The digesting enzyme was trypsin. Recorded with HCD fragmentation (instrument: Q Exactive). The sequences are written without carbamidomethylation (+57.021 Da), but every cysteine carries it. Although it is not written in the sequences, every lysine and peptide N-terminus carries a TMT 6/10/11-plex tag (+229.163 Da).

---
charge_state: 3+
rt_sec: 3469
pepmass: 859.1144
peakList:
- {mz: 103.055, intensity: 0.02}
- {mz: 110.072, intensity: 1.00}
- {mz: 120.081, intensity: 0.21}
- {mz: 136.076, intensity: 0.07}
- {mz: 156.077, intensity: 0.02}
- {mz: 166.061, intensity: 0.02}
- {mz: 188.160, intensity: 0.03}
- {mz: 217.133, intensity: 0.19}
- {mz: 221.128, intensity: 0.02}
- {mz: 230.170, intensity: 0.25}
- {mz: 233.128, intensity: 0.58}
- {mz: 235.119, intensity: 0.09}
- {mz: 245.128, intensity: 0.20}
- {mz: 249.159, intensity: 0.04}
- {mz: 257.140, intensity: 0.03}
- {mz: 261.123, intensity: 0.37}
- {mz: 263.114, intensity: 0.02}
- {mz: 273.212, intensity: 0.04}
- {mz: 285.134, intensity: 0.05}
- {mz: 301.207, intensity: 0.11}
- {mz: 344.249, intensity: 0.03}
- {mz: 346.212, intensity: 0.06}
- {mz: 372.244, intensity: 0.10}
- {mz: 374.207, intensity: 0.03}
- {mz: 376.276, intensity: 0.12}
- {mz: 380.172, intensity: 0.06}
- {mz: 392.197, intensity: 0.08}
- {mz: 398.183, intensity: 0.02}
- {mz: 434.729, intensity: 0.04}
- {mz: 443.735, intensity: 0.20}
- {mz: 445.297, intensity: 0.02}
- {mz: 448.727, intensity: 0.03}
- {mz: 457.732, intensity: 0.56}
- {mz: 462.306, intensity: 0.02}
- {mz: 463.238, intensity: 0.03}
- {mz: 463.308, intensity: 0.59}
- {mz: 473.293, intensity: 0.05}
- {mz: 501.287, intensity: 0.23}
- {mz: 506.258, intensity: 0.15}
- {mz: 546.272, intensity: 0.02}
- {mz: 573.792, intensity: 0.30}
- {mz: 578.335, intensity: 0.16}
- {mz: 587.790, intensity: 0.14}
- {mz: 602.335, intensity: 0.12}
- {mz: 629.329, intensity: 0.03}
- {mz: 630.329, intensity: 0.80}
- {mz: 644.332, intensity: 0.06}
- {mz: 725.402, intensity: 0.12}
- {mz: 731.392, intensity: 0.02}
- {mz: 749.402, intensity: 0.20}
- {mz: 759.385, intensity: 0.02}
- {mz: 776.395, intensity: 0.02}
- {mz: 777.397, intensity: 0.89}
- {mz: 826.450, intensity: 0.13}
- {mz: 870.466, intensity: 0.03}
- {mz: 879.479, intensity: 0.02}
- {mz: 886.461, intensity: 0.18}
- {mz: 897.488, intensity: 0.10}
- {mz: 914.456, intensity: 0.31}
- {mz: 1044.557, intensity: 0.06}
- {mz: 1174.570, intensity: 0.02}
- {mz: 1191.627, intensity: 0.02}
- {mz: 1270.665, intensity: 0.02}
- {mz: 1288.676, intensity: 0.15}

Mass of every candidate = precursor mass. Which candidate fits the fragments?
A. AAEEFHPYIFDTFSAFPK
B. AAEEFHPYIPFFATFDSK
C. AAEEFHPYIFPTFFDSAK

Answer B: AAEEFHPYIPFFATFDSK. b and y ions that find a matching peak: 13 for A, 20 for B and 14 for C.

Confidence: 99%
Fragment matches: 110.072 immonium H, 120.081 immonium F, 136.076 immonium Y, 217.133 int(PF-CO), 230.170 tag ion, 233.128 int(PY-CO), 235.119 int(HP), 245.128 int(PF), 257.140 int(FH-CO), 261.123 int(PY), 273.212 a1, 285.134 int(FH), 301.207 b1, 344.249 a2, 372.244 b2, 374.207 int(PYI), 376.276 y1, 392.197 int(PFF), 398.183 int(HPY), 445.297 y2-H2O, 448.727 b6-H2O^2, 457.732 b6^2, 463.308 y2, 473.293 a3, 501.287 b3, 506.258 b7^2, 578.335 y3, 587.790 b8^2, 602.335 a4, 630.329 b4, 644.332 b9^2, 725.402 y4, 749.402 a5, 759.385 b5-H2O, 777.397 b5, 826.450 y5, 879.479 y6-H2O, 886.461 a6, 897.488 y6, 914.456 b6, 1044.557 y7, 1174.570 b8, 1191.627 y8, 1270.665 y9-H2O, 1288.676 y9